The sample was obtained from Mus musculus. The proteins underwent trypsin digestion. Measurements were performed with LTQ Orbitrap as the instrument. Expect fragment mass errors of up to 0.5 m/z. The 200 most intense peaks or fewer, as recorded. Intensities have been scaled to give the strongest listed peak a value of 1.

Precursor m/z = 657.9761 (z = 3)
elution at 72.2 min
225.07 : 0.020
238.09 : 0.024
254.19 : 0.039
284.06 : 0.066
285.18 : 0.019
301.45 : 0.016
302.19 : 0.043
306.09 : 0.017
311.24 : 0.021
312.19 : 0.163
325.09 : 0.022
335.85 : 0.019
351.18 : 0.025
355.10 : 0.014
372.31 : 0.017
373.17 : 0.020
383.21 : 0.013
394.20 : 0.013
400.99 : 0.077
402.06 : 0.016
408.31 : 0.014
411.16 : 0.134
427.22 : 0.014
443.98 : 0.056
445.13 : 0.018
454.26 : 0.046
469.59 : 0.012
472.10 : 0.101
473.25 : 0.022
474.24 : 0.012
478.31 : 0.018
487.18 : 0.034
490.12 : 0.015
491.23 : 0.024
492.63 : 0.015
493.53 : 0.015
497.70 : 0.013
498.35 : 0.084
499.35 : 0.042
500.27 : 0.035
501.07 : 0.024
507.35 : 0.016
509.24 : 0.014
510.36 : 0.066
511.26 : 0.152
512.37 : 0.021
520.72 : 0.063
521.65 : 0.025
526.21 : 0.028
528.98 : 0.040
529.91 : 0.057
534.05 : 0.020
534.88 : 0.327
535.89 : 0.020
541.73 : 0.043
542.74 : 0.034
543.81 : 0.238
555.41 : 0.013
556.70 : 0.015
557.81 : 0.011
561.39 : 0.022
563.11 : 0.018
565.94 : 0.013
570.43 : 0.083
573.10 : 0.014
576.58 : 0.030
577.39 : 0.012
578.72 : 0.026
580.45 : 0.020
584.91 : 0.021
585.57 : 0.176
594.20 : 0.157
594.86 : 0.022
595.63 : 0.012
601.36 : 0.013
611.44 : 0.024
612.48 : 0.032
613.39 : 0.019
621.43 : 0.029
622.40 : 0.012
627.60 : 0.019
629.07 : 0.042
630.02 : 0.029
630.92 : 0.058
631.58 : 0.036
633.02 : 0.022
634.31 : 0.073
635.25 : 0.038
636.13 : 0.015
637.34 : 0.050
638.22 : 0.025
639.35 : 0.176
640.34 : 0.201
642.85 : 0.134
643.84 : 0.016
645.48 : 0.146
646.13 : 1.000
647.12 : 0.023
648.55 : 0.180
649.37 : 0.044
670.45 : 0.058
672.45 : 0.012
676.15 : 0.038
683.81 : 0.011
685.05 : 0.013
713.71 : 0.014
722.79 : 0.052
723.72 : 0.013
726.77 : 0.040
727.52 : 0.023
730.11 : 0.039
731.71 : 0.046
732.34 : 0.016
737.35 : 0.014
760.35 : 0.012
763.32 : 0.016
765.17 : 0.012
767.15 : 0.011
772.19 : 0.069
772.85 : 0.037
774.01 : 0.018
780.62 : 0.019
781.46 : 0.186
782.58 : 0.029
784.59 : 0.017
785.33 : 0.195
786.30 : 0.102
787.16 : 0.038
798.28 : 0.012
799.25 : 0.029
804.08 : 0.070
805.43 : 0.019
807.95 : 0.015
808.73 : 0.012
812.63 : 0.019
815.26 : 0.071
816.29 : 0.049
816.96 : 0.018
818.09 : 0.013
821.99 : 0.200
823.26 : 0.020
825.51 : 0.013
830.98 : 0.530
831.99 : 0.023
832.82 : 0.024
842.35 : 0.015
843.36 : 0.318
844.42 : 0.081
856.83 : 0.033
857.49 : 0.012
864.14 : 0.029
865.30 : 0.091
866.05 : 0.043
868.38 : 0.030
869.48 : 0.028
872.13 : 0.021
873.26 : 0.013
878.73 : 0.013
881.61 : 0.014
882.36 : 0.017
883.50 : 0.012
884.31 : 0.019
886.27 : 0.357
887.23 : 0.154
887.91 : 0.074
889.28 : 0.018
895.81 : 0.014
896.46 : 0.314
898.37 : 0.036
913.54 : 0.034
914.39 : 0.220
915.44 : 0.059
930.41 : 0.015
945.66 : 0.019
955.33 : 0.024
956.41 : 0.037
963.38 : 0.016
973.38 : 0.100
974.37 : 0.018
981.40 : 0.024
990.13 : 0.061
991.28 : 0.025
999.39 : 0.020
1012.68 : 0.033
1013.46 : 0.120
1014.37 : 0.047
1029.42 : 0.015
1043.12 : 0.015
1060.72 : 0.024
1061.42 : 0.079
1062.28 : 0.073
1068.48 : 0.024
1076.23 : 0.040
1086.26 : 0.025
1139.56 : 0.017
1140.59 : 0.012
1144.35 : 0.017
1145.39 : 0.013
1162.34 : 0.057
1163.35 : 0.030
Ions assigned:
  830.98 b14 2+
  886.27 y7
  534.88 b9-H2O 2+
  896.46 b15 2+
  543.81 b9 2+
  821.99 b14-H2O 2+
  785.33 y6
  781.46 b13 2+
  585.57 b10-H2O 2+ or b10-NH3 2+
  312.19 y2
  594.20 b10 2+
  887.23 y7 isotope
  411.16 y3
  642.85 b11-H2O 2+
  786.30 y6 isotope
  973.38 b8
  570.43 y10-H2O 2+
  815.26 b6
  510.36 y4
  999.39 y8
  974.37 b8 isotope
Proposed sequence: SHFEQWGTLTDC[+57.0215]VVMR[+6.0201] (0.99)
Modified residues: carbamidomethylation on C12 and a heavy SILAC label on R16
Molecular formula: C79[13C]6H128N24O26S2
Calculated monoisotopic mass: 1970.9074 Da
Precursor mass error: -0.5 ppm
Explained intensity: 34%
Cleavages seen: 8 of 15
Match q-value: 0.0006
Source protein: Heterogeneous nuclear ribonucleoprotein A1 (Hnrnpa1, P49312)
Residues: 32-47
Protein's organism: Mus musculus